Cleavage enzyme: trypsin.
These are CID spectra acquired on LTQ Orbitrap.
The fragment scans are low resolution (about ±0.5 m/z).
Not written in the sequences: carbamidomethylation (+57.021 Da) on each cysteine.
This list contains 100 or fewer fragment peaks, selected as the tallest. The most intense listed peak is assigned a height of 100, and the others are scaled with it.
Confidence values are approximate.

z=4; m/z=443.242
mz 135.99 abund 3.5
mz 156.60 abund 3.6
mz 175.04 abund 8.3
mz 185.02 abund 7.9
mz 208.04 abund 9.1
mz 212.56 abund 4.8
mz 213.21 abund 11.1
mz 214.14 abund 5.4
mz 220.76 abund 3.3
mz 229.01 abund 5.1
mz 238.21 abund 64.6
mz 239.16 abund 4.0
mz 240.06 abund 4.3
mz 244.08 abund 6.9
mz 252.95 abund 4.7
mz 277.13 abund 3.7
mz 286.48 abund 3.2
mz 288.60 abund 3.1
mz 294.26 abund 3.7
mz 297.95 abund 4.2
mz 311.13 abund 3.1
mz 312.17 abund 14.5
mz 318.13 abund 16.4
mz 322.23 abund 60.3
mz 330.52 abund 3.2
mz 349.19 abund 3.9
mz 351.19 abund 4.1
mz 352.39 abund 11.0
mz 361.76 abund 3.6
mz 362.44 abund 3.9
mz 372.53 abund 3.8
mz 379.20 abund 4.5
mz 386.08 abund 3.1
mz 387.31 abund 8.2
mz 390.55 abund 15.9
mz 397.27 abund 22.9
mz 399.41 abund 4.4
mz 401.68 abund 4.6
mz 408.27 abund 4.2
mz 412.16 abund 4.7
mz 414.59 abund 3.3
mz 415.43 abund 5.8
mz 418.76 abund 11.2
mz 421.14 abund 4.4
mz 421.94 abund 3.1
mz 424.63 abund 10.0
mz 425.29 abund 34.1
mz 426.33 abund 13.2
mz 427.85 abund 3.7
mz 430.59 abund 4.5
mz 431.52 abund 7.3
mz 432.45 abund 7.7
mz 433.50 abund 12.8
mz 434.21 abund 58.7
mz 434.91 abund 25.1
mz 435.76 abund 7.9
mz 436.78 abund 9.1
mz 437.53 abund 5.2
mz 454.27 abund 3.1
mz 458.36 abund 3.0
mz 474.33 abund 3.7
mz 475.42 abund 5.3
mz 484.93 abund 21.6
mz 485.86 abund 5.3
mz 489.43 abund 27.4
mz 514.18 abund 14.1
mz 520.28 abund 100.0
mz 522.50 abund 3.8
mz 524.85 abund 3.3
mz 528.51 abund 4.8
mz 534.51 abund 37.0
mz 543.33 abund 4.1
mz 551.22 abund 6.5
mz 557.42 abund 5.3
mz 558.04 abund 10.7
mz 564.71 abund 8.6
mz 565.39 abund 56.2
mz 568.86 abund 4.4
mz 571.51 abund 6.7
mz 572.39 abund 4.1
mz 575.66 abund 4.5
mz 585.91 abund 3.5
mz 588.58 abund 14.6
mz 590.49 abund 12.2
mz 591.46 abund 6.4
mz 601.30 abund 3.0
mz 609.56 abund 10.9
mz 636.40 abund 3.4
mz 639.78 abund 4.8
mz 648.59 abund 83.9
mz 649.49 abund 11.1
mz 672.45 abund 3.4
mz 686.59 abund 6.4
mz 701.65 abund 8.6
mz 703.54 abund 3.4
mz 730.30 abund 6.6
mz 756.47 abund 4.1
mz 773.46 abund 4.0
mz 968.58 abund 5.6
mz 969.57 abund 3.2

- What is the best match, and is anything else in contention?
  VLHRDTFVVLDYHR (prob. 0.99)

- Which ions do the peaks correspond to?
  175.04 y1; 312.17 y2; 475.42 y3; 238.21 y3^2; 590.49 y4; 703.54 y5; 352.39 y5^2; 520.28 y12^3; 558.04 y13^3; 213.21 b2; 968.58 b8; 484.93 b8^2; 534.51 b9^2; 648.59 b11^2; 489.43 b4-NH3; 322.23 a3; 591.46 y4 isotope; 969.57 b8 isotope

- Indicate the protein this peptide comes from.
  Guide RNA binding protein (Tb11.01.4860, Q382K8), residues 93 to 106.

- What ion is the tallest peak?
  m/z 520.28 is assigned as y12^3, that is, the last 12 residues (HRDTFVVLDYHR), charge 3+.

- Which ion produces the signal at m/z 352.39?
  The peak at m/z 352.39 is y5^2: the last 5 residues (LDYHR), charge 2+.